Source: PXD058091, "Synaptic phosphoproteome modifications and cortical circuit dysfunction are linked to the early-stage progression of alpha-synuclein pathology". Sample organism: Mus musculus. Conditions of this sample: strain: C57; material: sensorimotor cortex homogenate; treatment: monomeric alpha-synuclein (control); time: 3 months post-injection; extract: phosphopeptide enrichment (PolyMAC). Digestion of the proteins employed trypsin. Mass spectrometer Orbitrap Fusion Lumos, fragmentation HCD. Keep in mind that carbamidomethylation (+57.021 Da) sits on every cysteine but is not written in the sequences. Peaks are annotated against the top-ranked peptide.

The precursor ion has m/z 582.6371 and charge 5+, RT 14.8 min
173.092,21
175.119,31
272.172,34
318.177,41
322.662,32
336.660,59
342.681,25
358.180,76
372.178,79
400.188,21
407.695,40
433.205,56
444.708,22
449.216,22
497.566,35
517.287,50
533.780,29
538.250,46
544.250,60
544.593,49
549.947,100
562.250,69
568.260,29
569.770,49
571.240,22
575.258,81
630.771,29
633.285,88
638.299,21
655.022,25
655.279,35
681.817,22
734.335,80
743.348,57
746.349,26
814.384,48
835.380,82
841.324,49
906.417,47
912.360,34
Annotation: 175.119 (y1+) | 342.681 (y5++) | 497.566 (y14+++) | 568.260 (y16+++) | 569.770 (y10++) | 638.299 (y11++) | 681.817 (y12++) | 912.360 (b25+++)
Ranking: {"DCNSCGDHFNPDGASHGGPQDTDRHR": "good, 90%"}
Mods: only the fixed ones
Chemical formula: C113H165N43O45S2
Monoisotopic mass: 2908.1386 Da
Mass error: +3.6 ppm
Matched intensity: 13%
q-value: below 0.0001
Source protein: Copper chaperone for superoxide dismutase (Ccs, Q9WU84)
Order taken from the database: D1-N10, P11-D12, G13-A14, G17-D21, T22-H25